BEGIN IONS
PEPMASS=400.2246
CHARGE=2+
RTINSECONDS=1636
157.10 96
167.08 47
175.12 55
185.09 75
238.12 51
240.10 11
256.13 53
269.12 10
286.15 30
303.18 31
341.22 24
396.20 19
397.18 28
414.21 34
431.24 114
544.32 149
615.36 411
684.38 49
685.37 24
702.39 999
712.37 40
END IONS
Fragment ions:
y1	175.12
y2	303.18
y3	431.24
y4	544.32
y5	615.36
y6	702.39
b2	185.09
b3	256.13
y2-NH3	286.15
y3-NH3	414.21
y6-H2O	684.38
y6-NH3	685.37
b2-H2O	167.08
b3-H2O	238.12
a2	157.10
Ranking:
  PSAIQQR (prob. 0.99)
Modified residues: none; Calculated monoisotopic mass: 798.4348 Da; Intensity explained: 94%; Bond coverage: 6 of 6; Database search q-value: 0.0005; Order taken from the database: none

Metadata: The biological material was derived from Arabidopsis thaliana. The study maps the protein interaction landscape of the plant SnRK1 kinase complex in Arabidopsis. This part holds affinity purification–mass spectrometry runs of GSrhino-tagged SnRK1 subunits and interactors, expressed in cell cultures or seedlings, with some experiments using DSP cross-linking or digitonin. The protein sample was treated with trypsin for digestion.